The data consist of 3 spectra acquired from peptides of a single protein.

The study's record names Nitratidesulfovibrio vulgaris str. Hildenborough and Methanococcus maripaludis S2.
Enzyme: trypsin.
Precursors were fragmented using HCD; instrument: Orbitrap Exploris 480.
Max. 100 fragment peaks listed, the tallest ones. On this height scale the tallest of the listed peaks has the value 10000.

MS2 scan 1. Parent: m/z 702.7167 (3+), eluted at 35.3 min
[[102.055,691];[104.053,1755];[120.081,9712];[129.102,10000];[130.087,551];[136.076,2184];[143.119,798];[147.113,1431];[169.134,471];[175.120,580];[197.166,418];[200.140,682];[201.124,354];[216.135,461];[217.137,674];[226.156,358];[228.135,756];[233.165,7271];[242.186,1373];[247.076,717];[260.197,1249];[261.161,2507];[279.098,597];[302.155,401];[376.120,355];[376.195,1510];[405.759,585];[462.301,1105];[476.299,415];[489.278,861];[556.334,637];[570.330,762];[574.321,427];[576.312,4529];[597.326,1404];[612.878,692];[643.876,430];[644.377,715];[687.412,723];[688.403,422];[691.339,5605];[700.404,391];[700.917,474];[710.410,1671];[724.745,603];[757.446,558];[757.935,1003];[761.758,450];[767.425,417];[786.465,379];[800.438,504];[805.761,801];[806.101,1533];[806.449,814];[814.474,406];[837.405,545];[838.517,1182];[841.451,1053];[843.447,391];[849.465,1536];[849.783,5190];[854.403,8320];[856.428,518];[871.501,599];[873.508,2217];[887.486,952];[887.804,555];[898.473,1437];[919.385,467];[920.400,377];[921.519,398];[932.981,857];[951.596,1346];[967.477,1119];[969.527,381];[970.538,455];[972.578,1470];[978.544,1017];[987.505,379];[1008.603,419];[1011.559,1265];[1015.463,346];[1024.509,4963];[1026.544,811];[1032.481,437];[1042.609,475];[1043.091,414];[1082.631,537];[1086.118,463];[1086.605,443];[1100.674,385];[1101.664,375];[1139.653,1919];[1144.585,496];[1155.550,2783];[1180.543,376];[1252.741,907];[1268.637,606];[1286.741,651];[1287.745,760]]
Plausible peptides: {"KIPKEEIIMGIYDSISNR": "high"}
Fragment annotation: immonium E at 102.06, immonium M at 104.05, immonium Y at 136.08, y1 at 175.12, b2 at 242.19, internal-IMG at 302.16, y3 at 376.20, b8^2 at 476.30, y4 at 489.28, b10^2 at 570.33, y5 at 576.31, internal-PKEEI at 597.33, y6 at 691.34, internal-PKEEII at 710.41, y7 at 854.40, y16^2 at 932.98, b8 at 951.60, y9 at 1024.51, b9 at 1082.63, b10 at 1139.65, y10 at 1155.55, b11 at 1252.74, y11 at 1268.64
Likely also present: FLMDESKDVNINIGEKVSVLNAEIK/4 at m/z 702.13, with y1 at 147.11, y2 at 260.20, b2 at 261.16, y5 at 574.32, y8 at 873.51, y9 at 972.58, y10 at 1100.67, y12 at 1286.74

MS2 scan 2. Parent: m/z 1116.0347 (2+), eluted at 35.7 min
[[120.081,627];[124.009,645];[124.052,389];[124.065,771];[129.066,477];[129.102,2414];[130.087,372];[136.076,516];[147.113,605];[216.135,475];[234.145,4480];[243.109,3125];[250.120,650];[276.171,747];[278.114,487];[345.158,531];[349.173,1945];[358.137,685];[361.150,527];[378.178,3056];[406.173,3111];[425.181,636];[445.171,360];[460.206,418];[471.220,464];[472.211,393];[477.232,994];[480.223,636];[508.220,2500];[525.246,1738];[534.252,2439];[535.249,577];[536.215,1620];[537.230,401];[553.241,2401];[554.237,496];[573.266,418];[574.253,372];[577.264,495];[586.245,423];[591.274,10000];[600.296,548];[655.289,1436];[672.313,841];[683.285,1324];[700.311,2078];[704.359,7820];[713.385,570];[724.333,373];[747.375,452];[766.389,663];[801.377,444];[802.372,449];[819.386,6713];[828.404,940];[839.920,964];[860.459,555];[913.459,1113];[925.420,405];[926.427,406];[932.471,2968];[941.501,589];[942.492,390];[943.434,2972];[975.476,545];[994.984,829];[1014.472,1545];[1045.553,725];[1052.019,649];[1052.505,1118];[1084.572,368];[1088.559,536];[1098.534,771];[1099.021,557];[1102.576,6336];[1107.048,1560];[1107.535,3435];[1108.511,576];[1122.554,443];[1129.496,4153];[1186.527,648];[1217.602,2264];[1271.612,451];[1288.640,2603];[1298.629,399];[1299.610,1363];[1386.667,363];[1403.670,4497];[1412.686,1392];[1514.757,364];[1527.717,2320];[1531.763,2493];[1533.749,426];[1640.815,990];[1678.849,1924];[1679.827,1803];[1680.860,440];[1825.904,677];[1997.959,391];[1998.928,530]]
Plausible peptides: {"GANYFFKDADGLIDIGGQDSK": "high"}
Fragment annotation: immonium F at 120.08, b2 at 129.07, y1-18 at 129.10, y1-17 at 130.09, immonium Y at 136.08, y1 at 147.11, y2-18 at 216.14, y2 at 234.15, b3 at 243.11, internal-NY-28 at 250.12, internal-FK at 276.17, internal-NY at 278.11, y3 at 349.17, internal-GGQD at 358.14, a4 at 378.18, b4 at 406.17, internal-NYF at 425.18, y4-17 at 460.21, y4 at 477.23, a5 at 525.25, y5 at 534.25, b5-17 at 536.22, b5 at 553.24, y6-18 at 573.27, y6-17 at 574.25, y6 at 591.27, y12-18^2 at 600.30, a6 at 672.31, b6-17 at 683.29, b6 at 700.31, y7 at 704.36, y15^2 at 766.39, y8-18 at 801.38, y8 at 819.39, b7 at 828.40, y16^2 at 839.92, y17^2 at 913.46, b8-18 at 925.42, b8-18+i at 926.43, y9 at 932.47, b8 at 943.43, y18^2 at 994.98, b9 at 1014.47, y10 at 1045.55, y11-18 at 1084.57, y11 at 1102.58, b10 at 1129.50, b11 at 1186.53, y12 at 1217.60, y13-17 at 1271.61, y13 at 1288.64, b12 at 1299.61, y14 at 1403.67, b13 at 1412.69, b14 at 1527.72, y15 at 1531.76, y17 at 1825.90

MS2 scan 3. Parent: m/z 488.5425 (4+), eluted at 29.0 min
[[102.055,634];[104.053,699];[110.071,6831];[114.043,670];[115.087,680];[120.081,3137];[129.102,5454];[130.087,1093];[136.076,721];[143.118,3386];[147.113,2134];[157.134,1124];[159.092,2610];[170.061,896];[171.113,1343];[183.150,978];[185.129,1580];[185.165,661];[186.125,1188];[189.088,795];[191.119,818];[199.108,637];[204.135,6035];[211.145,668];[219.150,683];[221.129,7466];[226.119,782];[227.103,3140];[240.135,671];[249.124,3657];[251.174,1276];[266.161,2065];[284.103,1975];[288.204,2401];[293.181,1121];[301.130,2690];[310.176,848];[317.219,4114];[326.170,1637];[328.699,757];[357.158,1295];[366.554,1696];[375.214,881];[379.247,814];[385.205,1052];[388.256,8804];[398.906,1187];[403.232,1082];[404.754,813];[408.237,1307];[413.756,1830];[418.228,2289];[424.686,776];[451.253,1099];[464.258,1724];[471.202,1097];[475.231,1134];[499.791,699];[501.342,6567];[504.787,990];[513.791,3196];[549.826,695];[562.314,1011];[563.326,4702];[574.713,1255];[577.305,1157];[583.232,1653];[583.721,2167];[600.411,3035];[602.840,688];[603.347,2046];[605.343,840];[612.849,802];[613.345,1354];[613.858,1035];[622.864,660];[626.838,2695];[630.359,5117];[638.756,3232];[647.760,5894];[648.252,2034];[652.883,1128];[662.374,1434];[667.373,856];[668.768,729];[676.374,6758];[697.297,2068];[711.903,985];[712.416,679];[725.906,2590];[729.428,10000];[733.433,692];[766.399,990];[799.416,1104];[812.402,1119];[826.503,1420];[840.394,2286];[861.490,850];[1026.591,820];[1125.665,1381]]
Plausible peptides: {"HKISFADKVVPEVIALGK": "high"}
Fragment annotation: immonium E at 102.06, immonium H at 110.07, immonium F at 120.08, y1-18 at 129.10, y1-17 at 130.09, y1 at 147.11, y2-18 at 186.13, y2 at 204.14, y5^2 at 251.17, b2 at 266.16, y3 at 317.22, internal-VPE at 326.17, b3 at 379.25, y4 at 388.26, y8-18^2 at 404.75, b11^3 at 408.24, y8^2 at 413.76, b12^3 at 451.25, b8^2 at 464.26, y5 at 501.34, b9-18^2 at 504.79, b9^2 at 513.79, b10^2 at 563.33, y6 at 600.41, b11-18^2 at 602.84, b11-17^2 at 603.35, b5 at 613.35, b12-18^2 at 667.37, b12^2 at 676.37, b13^2 at 725.91, b7 at 799.42, y8 at 826.50

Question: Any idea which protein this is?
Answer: 2-hydroxyglutaryl-CoA dehydratase (Component A) related protein (MMP0349, Q6M0C2, Methanococcus maripaludis).

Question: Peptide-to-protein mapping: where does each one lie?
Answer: HKISFADKVVPEVIALGK (63-80), GANYFFKDADGLIDIGGQDSK (81-101), KIPKEEIIMGIYDSISNR (170-187).

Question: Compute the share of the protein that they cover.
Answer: In residues: 57 of 246, or 23%.